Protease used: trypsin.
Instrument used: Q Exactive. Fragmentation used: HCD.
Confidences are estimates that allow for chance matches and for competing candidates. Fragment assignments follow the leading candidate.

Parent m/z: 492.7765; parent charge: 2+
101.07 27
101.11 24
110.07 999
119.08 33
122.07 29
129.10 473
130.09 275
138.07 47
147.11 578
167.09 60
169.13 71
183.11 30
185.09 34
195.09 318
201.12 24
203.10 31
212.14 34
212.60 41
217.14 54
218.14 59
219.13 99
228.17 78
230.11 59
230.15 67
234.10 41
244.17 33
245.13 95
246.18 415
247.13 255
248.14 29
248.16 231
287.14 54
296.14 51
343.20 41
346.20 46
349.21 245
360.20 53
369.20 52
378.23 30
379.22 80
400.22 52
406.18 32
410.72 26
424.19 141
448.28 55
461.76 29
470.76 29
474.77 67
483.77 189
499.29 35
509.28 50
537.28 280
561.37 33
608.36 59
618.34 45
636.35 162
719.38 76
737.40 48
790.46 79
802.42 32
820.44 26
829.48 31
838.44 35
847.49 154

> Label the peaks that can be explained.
[(101.07, "imm. Q"), (101.11, "imm. K"), (110.07, "imm. H"), (129.10, "y1-H2O"), (130.09, "y1-NH3"), (147.11, "y1"), (167.09, "a2"), (183.11, "int. VT-H2O"), (185.09, "int. TT-H2O"), (195.09, "b2"), (201.12, "int. VT"), (203.10, "int. TT"), (212.60, "b4++"), (230.11, "int. TQ"), (230.15, "y2-H2O"), (248.16, "y2"), (287.14, "int. GTQ"), (296.14, "b3"), (343.20, "int. TQL"), (349.21, "y3"), (360.20, "b7-H2O++"), (369.20, "b7++"), (400.22, "int. GTQL"), (406.18, "b4-H2O"), (410.72, "b8-H2O++"), (424.19, "b4"), (448.28, "y4"), (483.77, "precursor-H2O++"), (509.28, "a5"), (537.28, "b5"), (561.37, "y5"), (608.36, "a6"), (618.34, "b6-H2O"), (636.35, "b6"), (719.38, "b7-H2O"), (737.40, "b7"), (790.46, "y7"), (820.44, "b8-H2O"), (829.48, "y8-H2O"), (838.44, "b8"), (847.49, "y8")]

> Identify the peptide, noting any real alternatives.
HGTQLVTTK
Reliability: 99%
Next best: nothing close